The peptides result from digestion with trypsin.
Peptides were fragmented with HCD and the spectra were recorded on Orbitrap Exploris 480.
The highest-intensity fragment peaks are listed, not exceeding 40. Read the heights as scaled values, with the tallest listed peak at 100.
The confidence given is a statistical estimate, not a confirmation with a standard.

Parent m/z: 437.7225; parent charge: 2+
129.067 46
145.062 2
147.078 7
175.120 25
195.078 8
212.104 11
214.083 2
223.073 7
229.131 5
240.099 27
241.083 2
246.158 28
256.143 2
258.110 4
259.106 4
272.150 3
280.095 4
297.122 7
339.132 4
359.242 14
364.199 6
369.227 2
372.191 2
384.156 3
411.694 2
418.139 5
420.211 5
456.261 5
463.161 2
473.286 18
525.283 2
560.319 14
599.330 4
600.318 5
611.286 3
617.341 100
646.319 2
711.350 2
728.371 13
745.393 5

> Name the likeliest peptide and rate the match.
1. EQGSNLAR 0.99

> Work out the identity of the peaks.
617.341 is y6, 246.158 is y2, 240.099 is b2-H2O, 175.120 is y1, 473.286 is y4, 359.242 is y3, 560.319 is y5, 728.371 is y7-NH3, 297.122 is b3-H2O, 364.199 is y7-H2O(2+), 456.261 is y4-NH3, 600.318 is y6-NH3, 745.393 is y7, 229.131 is y2-NH3, 259.106 is internal GSN, 599.330 is y6-H2O, 258.110 is b2, 272.150 is y5-NH3(2+), 384.156 is b4-H2O, 611.286 is b6-H2O, 145.062 is internal GS, 372.191 is internal GSNL, 241.083 is b2-NH3